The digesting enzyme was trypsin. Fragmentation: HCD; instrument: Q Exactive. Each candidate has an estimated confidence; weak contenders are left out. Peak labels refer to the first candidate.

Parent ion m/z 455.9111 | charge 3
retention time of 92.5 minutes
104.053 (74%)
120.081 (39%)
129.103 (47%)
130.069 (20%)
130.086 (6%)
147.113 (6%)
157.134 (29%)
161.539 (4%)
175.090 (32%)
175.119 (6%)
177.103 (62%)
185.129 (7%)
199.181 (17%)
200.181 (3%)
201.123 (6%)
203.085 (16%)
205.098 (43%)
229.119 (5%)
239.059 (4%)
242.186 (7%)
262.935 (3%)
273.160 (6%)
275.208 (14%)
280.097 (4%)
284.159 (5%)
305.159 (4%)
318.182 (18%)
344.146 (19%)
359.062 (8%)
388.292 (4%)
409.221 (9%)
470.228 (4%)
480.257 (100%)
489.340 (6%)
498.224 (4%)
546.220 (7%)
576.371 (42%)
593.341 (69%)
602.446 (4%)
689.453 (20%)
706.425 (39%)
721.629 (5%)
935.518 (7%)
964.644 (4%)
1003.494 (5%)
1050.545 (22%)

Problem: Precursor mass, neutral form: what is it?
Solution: 1364.711 Da, the result of (m/z minus 1.00728) times 3.

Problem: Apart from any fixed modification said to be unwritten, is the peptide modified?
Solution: No reportable modification.

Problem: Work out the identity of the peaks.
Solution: 147.113 is y1 +K, 275.208 is y2 +K, 388.292 is y3 +L, 489.340 is y4 +T, 576.371 is y5 +S, 689.453 is y6 +I, 935.518 is y8 +DM, 1050.545 is y9 +D, 203.085 is b2 +MA, 546.220 is b5 +LDD, 129.103 is y1-H2O, 130.086 is y1-NH3, 175.090 is a2, 344.146 is LDD internal, 104.053 is immonium M

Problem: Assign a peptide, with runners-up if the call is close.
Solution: MALDDMISTLKK - very high